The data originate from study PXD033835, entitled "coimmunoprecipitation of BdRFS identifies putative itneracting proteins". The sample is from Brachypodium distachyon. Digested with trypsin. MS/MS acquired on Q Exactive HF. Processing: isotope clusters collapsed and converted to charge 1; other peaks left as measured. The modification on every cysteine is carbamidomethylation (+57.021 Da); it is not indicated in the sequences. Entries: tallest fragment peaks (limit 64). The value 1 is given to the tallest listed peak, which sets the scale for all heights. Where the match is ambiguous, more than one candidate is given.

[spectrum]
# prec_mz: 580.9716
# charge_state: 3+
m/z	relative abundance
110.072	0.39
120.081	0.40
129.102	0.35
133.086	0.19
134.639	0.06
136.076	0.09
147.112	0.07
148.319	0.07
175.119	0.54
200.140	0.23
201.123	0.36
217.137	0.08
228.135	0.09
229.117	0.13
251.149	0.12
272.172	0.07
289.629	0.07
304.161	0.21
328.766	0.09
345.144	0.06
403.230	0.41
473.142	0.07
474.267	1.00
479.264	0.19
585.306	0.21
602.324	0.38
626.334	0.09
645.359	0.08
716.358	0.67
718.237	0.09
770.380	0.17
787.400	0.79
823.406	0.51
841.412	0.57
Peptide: N[+0.9840]IIHFNTLANQAVER 0.95
Monoisotopic mass: 1739.8955 Da
Precursor mass error: -1.4 ppm
Intensity explained: 80%
Peaks accounted for: 110.072 immonium H, 120.081 immonium F, 175.119 y1, 201.123 a2, 229.117 b2, 251.149 internal-IH, 304.161 y2, 403.230 y3, 474.267 y4, 479.264 b4, 585.306 y5-NH3, 602.324 y5, 626.334 b5, 716.358 y6, 770.380 y7-NH3, 787.400 y7, 823.406 b7-H2O, 841.412 b7